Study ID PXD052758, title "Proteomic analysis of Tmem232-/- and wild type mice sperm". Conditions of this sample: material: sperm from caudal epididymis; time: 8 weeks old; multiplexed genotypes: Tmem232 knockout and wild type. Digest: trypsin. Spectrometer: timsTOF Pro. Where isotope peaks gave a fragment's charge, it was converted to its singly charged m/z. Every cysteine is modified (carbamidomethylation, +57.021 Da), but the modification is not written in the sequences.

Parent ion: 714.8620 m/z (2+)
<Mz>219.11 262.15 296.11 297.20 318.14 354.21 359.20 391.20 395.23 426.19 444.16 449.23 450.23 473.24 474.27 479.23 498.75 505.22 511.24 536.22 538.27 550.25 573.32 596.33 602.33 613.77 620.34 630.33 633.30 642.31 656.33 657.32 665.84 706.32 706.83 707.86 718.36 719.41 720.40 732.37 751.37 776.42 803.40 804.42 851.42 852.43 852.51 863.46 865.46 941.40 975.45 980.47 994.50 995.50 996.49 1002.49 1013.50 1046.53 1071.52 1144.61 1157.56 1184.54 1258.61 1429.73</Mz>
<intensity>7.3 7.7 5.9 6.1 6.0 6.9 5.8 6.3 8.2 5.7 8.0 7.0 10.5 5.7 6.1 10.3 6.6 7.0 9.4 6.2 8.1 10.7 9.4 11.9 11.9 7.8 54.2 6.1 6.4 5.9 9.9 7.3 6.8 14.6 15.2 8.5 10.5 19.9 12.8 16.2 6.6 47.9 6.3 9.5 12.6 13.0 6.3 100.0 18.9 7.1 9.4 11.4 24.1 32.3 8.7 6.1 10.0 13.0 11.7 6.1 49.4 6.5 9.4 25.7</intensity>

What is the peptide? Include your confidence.
VATYMSGVGLTSSR
Confidence: very strong
Other possibilities: none

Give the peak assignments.
* 262.15 = y2
* 450.23 = y4
* 602.33 = y6-H2O
* 620.34 = y6
* 656.33 = y13-H2O 2+
* 719.41 = y7
* 776.42 = y8
* 863.46 = y9
* 994.50 = y10
* 1157.56 = y11
* 1258.61 = y12

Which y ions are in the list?
y2, y4, y6, y7, y8, y9, y10, y11 and y12.

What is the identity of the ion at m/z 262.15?
m/z 262.15, ion y2, the last 2 residues (SR), charge 1+.

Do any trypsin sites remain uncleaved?
No.

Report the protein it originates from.
Uridine diphosphate glucose pyrophosphatase NUDT14 (Nudt14, Q9D142), residues 139 to 152.